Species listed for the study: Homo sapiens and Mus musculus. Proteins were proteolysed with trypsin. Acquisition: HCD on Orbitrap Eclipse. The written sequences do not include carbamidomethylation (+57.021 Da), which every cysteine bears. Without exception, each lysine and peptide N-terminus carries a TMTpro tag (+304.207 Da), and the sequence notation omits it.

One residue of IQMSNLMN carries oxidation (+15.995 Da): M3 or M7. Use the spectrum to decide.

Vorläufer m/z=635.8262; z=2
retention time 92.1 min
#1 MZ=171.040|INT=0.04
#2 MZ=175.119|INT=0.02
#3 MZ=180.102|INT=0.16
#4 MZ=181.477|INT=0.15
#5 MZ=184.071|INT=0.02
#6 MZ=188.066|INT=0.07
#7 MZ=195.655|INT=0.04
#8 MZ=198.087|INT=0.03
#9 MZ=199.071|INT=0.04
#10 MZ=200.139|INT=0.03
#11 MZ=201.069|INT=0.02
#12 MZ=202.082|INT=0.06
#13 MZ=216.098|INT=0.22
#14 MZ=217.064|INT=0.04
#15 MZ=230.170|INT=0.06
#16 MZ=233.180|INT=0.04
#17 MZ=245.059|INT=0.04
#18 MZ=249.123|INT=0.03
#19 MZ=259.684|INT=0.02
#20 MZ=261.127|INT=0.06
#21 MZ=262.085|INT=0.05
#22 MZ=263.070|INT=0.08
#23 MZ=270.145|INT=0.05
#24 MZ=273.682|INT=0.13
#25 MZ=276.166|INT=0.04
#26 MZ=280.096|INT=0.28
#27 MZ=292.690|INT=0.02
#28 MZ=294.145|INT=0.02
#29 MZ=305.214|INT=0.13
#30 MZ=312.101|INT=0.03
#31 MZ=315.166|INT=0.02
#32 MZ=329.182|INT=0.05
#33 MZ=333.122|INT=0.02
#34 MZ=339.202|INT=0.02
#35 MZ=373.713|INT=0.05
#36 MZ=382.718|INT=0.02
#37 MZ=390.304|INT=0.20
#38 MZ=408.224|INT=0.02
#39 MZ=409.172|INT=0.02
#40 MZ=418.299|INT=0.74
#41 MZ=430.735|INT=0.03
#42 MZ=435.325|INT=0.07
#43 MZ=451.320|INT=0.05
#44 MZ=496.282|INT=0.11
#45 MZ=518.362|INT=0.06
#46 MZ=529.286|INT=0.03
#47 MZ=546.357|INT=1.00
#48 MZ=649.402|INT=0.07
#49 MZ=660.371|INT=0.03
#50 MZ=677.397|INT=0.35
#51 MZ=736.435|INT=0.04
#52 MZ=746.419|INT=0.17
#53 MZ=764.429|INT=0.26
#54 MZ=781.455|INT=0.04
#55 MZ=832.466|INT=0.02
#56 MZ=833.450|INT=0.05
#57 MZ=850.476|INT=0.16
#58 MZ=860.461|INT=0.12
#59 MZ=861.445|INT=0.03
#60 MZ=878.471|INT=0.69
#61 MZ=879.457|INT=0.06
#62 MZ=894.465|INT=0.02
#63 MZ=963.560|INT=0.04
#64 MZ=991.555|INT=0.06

A modification at M7 accounts for y2 at 280.096, b3 at 677.397 and b5 at 878.471, whereas one at M3 does not. The peptide is IQMSNLM(+15.99)N; the site is M7.

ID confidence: 0.99
Ion assignments: 184.071 (internal SN-H2O), 202.082 (internal SN), 216.098 (y2-CH4SO), 261.127 (internal LM(+15.99)), 262.085 (y2-H2O), 263.070 (y2-NH3), 280.096 (y2), 305.214 (whole tag), 315.166 (internal SNL), 329.182 (y3-CH4SO), 333.122 (internal MSN), 390.304 (a1), 418.299 (b1), 518.362 (a2), 546.357 (b2), 649.402 (a3), 660.371 (b3-NH3), 677.397 (b3), 736.435 (a4), 746.419 (b4-H2O), 764.429 (b4), 850.476 (a5), 860.461 (b5-H2O), 861.445 (b5-NH3), 878.471 (b5), 963.560 (a6), 991.555 (b6)